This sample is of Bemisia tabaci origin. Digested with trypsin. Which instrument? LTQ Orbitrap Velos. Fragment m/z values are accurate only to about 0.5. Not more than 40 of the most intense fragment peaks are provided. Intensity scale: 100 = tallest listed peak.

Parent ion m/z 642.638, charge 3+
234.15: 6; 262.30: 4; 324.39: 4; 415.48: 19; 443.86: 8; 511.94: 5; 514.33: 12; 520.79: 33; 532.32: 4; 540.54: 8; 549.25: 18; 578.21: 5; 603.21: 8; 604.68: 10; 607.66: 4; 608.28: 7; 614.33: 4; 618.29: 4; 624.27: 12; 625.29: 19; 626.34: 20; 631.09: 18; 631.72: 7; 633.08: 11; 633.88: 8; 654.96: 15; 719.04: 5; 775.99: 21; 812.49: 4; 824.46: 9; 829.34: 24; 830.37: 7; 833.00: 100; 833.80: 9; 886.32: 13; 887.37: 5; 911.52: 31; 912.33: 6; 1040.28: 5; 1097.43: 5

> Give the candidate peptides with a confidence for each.
NFNNKGPGGPGGPEGNEQR
Probability correct: 0.90

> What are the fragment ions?
* 603.21 = y5
* 578.21 = y12++
* 626.34 = y13++
* 654.96 = y14++
* 719.04 = y15++
* 775.99 = y16++
* 833.00 = y17++
* 604.68 = y18+++
* 618.29 = b5
* 234.15 = a2
* 415.48 = b8++ or y7++
* 443.86 = b9++ or y8++
* 520.79 = y10++ or b11++
* 549.25 = y11++ or b12++
* 829.34 = y7 or b8
* 886.32 = y8 or b9

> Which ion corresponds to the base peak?
Ion: y17++. m/z: 833.00. Corresponds to the last 17 residues (NNKGPGGPGGPEGNEQR), charge 2+.

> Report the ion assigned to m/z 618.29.
That's b5 at m/z 618.29, in other words the first 5 residues (NFNNK), charge 1+.

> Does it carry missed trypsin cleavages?
1 found, after K5.

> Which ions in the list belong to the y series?
y5, y12, y13, y14, y15, y16, y17 and y18.